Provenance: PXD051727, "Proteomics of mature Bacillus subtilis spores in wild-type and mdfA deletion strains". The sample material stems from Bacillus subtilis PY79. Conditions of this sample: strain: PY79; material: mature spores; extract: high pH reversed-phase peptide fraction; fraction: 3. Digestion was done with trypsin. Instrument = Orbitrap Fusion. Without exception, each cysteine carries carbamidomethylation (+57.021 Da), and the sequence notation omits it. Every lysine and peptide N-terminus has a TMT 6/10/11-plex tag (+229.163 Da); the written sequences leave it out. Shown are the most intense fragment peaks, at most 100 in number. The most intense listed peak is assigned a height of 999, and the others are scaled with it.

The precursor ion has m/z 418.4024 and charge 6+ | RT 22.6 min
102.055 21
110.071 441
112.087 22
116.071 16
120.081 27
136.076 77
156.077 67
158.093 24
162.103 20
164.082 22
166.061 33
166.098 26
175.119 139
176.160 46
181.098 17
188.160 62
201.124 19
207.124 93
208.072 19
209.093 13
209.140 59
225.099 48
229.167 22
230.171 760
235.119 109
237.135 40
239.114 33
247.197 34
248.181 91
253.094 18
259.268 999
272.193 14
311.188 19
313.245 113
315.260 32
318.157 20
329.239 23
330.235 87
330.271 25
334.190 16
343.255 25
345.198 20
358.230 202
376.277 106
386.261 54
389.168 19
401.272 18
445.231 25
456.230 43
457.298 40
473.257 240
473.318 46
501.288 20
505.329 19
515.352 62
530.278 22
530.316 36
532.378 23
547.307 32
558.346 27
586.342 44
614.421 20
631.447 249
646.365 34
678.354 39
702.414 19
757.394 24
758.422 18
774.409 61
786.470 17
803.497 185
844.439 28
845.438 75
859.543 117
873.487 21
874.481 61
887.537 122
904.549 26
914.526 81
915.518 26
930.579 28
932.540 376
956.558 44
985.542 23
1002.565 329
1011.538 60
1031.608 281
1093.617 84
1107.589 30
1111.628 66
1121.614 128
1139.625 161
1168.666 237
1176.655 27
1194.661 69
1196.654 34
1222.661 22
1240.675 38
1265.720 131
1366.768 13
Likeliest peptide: QDGKDHTPHVEGDVKR
Posterior probability: 99%
Monoisotopic mass: 2504.3704 Da; Matched intensity: 62%; Cleavages seen: 14 of 15; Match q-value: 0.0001; From protein: Catalase X (katX, P94377); Protein positions: 433-448; Order not fixed by the main ion series: G12-D13
Peak assignments: 230.171 cleaved tag; 110.071 imm. H; 932.540 y6; 1002.565 b5; 1031.608 y7; 631.447 y3; 473.257 b2; 1168.666 y8; 358.230 b1; 803.497 y5; 1139.625 b6; 175.119 y1; 1265.720 y9; 1121.614 b6-H2O; 887.537 b4; 859.543 a4; 235.119 int PH; 207.124 int PH-CO; 330.235 a1; 914.526 y6-H2O; 1111.628 a6; 515.352 y2-NH3; 209.140 int HV-CO; 225.099 int DH-CO; 456.230 b2-NH3; 237.135 int HV; 1240.675 b7; 530.316 int DGK; 239.114 int HT; 915.518 y6-NH3; 158.093 y1-NH3; 532.378 y2; 985.542 b5-NH3; 530.278 b3; 1222.661 b7-H2O; 112.087 imm. R-NH3; 102.055 imm. E; 614.421 y3-NH3; 253.094 int DH; 786.470 y5-NH3; 334.190 int PHV; 1366.768 y10